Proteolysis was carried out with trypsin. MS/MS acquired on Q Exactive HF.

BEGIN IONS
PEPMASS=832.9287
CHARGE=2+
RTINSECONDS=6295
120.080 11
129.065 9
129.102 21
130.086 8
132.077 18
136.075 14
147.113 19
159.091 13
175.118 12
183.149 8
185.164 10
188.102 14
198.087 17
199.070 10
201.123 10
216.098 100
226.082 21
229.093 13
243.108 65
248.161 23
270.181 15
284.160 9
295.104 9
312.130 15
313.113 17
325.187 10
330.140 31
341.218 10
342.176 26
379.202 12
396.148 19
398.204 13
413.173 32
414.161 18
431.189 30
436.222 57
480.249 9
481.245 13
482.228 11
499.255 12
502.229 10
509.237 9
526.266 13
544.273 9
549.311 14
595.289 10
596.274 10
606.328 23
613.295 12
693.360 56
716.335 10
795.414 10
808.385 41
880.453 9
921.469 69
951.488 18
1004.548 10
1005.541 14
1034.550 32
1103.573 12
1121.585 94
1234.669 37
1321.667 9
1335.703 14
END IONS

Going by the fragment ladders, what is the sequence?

Precursor at m/z 832.9287 and 2+, hence neutral mass 1663.843 Da.

We read the y series from the C-terminus, starting from water plus a proton (19.018):
y1 147.113: +128.095 = K
y2 248.161: +101.048 = T
y3 379.202: +131.041 = M
y4 436.222: +57.020 = G
y5 549.311: +113.089 = L/I
y6 606.328: +57.017 = G
y7 693.360: +87.032 = S
y8 808.385: +115.025 = D
y9 921.469: +113.084 = L/I
y10 1034.550: +113.081 = L/I
y11 1121.585: +87.035 = S
y12 1234.669: +113.084 = L/I
Going from the last y ion to the whole peptide (MH+): 430.18 = an unresolved gap

b series from the N-terminal end, starting value H+ (1.007):
b2 216.098: +215.091 = maybe N + T, or Q + S; order not shown
b3 330.140: +114.042 = N
b4 431.189: +101.049 = T
b5 544.273: +113.084 = L/I

From these steps alone: <gap 215.091>NTLSLLDSGLGMTK. L stands for leucine or isoleucine, which have the same mass.

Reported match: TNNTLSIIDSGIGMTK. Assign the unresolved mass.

215.091: TN, 215.091 by calculation
Total: 1663.845 Da calculated, 1663.843 Da from the precursor.

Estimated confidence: firm, 99%
Peak identities:
b2+	216.098
y11+	1121.585
y9+	921.469
y4+	436.222
y7+	693.360
y8+	808.385
y12+	1234.669
b4-H2O+	413.173
y10+	1034.550
b3+	330.140
b4+	431.189
y2+	248.161
y6+	606.328
y1-H2O+	129.102
y1+	147.113
b4-NH3+	414.161
b3-NH3+	313.113
b2-H2O+	198.087
b3-H2O+	312.130
a2+	188.102
y5+	549.311
b5-H2O+	526.266
int. NN	229.093
y11-H2O+	1103.573
b6-H2O+	613.295
y3+	379.202
int. LS	201.123
b2-NH3+	199.070
b5+	544.273
y1-NH3+	130.086